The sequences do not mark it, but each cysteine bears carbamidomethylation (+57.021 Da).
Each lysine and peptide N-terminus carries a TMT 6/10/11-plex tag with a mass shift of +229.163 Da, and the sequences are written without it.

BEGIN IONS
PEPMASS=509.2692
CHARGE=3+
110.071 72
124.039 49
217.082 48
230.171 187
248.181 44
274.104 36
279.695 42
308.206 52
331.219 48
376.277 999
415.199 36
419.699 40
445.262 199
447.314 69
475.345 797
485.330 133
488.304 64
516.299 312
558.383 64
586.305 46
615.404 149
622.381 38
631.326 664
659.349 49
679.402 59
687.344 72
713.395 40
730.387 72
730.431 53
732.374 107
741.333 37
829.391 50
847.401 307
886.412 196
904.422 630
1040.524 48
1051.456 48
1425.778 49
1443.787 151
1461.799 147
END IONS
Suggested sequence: TNADTDGM[Oxidation]VK (confidence 0.99)
Chemical formula: C57[13C]8H110N14[15N]2O23S
Theoretical neutral mass: 1524.7860 Da
Bonds covered: 9 of 9
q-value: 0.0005
Protein's organism: Mus musculus
Assigned peaks: int DT 217.082 | cleaved tag 230.171 | int TDG 274.104 | b1 331.219 | y1 376.277 | b2 445.262 | y2 475.345 | a3 488.304 | b3 516.299 | y3-CH4SO 558.383 | y4-CH4SO 615.404 | y3 622.381 | b4 631.326 | y4 679.402 | y5-CH4SO 730.431 | b5 732.374 | b6-H2O 829.391 | b6 847.401 | b7-H2O 886.412 | b7 904.422 | b8 1051.456

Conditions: organism=Mus musculus. Recorded for this sample: strain: C57BL/6J background; material: liver; tmt channels: wild type and ob/ob mouse livers. The sample was digested using trypsin. For these measurements the instrument was Orbitrap Fusion Lumos. Charge deconvolution was applied to those fragments whose charge was readable.